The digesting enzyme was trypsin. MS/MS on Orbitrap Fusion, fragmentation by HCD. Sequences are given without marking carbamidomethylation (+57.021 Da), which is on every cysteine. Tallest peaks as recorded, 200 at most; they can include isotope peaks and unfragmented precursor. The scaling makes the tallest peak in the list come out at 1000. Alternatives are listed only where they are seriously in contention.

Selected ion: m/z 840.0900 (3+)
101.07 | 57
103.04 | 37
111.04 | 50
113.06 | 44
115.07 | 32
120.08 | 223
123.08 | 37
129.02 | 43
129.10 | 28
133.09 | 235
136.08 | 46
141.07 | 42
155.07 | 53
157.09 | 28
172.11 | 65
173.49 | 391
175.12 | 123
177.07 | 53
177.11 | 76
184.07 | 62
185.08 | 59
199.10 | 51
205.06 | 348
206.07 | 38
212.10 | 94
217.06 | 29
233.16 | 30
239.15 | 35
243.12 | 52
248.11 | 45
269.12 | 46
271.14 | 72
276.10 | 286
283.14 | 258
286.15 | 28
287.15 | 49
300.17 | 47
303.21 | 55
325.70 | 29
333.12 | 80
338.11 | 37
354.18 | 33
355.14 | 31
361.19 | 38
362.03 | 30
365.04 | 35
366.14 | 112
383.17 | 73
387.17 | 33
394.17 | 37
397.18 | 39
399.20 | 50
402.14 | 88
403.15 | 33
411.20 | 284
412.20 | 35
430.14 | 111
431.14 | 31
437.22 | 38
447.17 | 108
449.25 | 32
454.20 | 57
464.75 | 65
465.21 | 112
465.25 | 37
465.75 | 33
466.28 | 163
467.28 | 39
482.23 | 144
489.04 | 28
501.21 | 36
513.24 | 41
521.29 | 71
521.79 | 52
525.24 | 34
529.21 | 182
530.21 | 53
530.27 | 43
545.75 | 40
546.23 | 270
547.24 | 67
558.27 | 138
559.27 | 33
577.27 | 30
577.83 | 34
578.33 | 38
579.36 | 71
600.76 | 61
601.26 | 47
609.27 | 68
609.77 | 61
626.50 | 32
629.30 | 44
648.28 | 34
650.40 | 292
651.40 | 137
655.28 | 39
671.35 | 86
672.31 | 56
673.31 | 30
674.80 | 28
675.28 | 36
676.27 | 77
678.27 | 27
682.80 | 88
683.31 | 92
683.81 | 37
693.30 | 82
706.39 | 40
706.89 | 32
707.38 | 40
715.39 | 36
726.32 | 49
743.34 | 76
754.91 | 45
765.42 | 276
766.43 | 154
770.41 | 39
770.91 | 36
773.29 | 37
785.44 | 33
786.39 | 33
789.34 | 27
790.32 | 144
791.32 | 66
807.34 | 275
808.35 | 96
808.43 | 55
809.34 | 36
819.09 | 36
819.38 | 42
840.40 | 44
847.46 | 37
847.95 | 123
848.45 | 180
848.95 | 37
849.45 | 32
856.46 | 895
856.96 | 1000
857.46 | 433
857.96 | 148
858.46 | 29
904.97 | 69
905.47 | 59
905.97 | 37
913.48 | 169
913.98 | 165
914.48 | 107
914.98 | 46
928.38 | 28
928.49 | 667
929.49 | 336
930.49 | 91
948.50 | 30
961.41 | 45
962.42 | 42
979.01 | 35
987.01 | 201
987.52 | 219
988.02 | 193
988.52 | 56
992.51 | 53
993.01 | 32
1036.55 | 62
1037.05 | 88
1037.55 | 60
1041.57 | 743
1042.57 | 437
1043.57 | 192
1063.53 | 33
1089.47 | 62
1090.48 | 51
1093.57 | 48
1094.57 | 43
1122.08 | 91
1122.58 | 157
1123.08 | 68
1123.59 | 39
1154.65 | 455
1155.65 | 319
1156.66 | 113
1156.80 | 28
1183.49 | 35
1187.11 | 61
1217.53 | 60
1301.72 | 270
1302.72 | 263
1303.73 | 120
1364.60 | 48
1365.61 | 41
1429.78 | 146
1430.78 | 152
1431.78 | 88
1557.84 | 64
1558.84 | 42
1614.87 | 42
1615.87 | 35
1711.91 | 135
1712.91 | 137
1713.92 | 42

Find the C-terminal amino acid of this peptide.
R, that is, arginine.

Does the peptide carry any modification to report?
Yes. On the peptide: oxidation on M1.

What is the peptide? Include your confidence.
M[Oxidation]GAGNVFNPGQQFILYDAIYKR
Confidence: 99%
Other contenders: none close

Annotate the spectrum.
101.07 (imm. Q), 120.08 (imm. F), 136.08 (imm. Y), 141.07 (b2-64), 175.12 (y1), 177.07 (a2), 205.06 (b2), 206.07 (b2 M+1), 212.10 (b3-64), 248.11 (a3), 269.12 (b4-64), 271.14 (internal-GNV), 276.10 (b3), 283.14 (internal-PGQ), 303.21 (y2), 325.70 (y5^2+), 333.12 (b4), 361.19 (internal-NVF), 383.17 (b5-64), 397.18 (internal-NPGQ), 411.20 (internal-PGQQ), 412.20 (internal-PGQQ M+1), 430.14 (b5-17), 431.14 (b5-17 M+1), 447.17 (b5), 449.25 (y3-17), 464.75 (y7^2+), 465.25 (y7^2+ M+1), 465.75 (y7^2+ M+2), 466.28 (y3), 467.28 (y3 M+1), 482.23 (b6-64), 521.29 (y8^2+), 521.79 (y8^2+ M+1), 529.21 (b6-17), 530.21 (b6-17 M+1), 546.23 (b6), 547.24 (b6 M+1), 558.27 (internal-PGQQF), 559.27 (internal-PGQQF M+1), 577.83 (y9^2+), 578.33 (y9^2+ M+1), 579.36 (y4), 629.30 (b7-64), 650.40 (y5), 651.40 (y5 M+1), 671.35 (internal-PGQQFI), 675.28 (b7-18), 676.27 (b7-17), 693.30 (b7), 706.39 (y11-18^2+), 706.89 (y11-17^2+), 707.38 (y11-17^2+ M+1), 715.39 (y11^2+), 743.34 (b8-64), 765.42 (y6), 766.43 (y6 M+1), 770.41 (y12-18^2+), 770.91 (y12-18^2+ M+1), 789.34 (b8-18), 790.32 (b8-17), 791.32 (b8-17 M+1), 807.34 (b8), 808.35 (b8 M+1), 809.34 (b8 M+2), 840.40 (b9-64), 847.46 (y14-18^2+), 847.95 (y14-17^2+), 848.45 (y14-17^2+ M+1), 848.95 (y14-17^2+ M+2), 849.45 (y14-17^2+ M+3), 856.46 (y14^2+), 856.96 (y14^2+ M+1), 857.46 (y14^2+ M+2), 857.96 (y14^2+ M+3), 904.97 (y15-17^2+), 905.47 (y15-17^2+ M+1), 905.97 (y15-17^2+ M+2), 913.48 (y15^2+), 913.98 (y15^2+ M+1), 914.48 (y15^2+ M+2), 914.98 (y15^2+ M+3), 928.49 (y7), 929.49 (y7 M+1), 930.49 (y7 M+2), 987.01 (y16^2+), 987.52 (y16^2+ M+1), 988.02 (y16^2+ M+2), 988.52 (y16^2+ M+3), 1036.55 (y17^2+), 1037.05 (y17^2+ M+1), 1037.55 (y17^2+ M+2), 1041.57 (y8), 1042.57 (y8 M+1), 1043.57 (y8 M+2), 1089.47 (b11), 1090.48 (b11 M+1), 1093.57 (y18^2+), 1122.08 (y19^2+), 1122.58 (y19^2+ M+1), 1123.08 (y19^2+ M+2), 1123.59 (y19^2+ M+3), 1154.65 (y9), 1155.65 (y9 M+1), 1156.66 (y9 M+2), 1217.53 (b12), 1301.72 (y10), 1302.72 (y10 M+1), 1303.73 (y10 M+2), 1364.60 (b13), 1365.61 (b13 M+1), 1429.78 (y11), 1430.78 (y11 M+1), 1431.78 (y11 M+2), 1557.84 (y12), 1558.84 (y12 M+1), 1614.87 (y13), 1615.87 (y13 M+1), 1711.91 (y14), 1712.91 (y14 M+1), 1713.92 (y14 M+2)

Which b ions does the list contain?
b2, b3, b4, b5, b6, b7, b8, b11, b12 and b13.

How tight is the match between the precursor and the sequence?
The expected m/z is 840.0898, making the error +0.3 ppm.